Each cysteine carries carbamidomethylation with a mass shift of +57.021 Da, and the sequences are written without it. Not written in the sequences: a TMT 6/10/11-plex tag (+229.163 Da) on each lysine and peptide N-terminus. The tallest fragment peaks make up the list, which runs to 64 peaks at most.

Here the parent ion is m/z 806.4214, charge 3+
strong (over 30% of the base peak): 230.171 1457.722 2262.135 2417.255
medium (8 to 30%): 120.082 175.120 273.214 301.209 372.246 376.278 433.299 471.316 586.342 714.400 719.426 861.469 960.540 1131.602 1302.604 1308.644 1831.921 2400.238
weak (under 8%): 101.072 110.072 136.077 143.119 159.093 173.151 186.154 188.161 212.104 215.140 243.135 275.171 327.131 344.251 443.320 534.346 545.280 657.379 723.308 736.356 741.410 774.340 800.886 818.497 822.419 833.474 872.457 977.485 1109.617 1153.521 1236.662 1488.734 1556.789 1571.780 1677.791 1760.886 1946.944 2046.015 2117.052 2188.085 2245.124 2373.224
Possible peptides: {"AAVDAGFVPNDYQVGQTGK, carrying a sodium ion in place of a proton (+21.982 Da) at an undetermined site": "probable"}
Protein: Electron transfer flavoprotein subunit alpha (fixB, Q0KDF9); Observed mass: 2416.242 Da
Interpreted peaks: [(376.278, "y1"), (433.299, "y2"), (534.346, "y3"), (719.426, "y5"), (818.497, "y6"), (1109.617, "y8"), (1457.722, "y11"), (1556.789, "y12"), (1760.886, "y14"), (1831.921, "y15"), (1946.944, "y16"), (2046.015, "y17"), (2117.052, "y18"), (301.209, "b1"), (372.246, "b2"), (471.316, "b3"), (586.342, "b4"), (657.379, "b5"), (714.400, "b6"), (861.469, "b7"), (960.540, "b8"), (1308.644, "b11"), (273.214, "a1"), (344.251, "a2"), (443.320, "a3"), (833.474, "a7"), (2417.255, "p"), (212.104, "int PN"), (101.072, "immonium Q"), (120.082, "immonium F"), (136.077, "immonium Y"), (230.171, "intact tag")]

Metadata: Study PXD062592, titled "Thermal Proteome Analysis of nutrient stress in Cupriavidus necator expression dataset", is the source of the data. Sample species: Cupriavidus necator H16. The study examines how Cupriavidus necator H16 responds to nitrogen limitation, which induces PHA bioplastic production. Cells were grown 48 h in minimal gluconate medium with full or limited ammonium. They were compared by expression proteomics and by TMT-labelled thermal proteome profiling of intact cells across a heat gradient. Digestion was done with trypsin. Source instrument: Q Exactive. These are deconvoluted peaks, so an ion of higher charge, the precursor included, can appear at its 1+ m/z.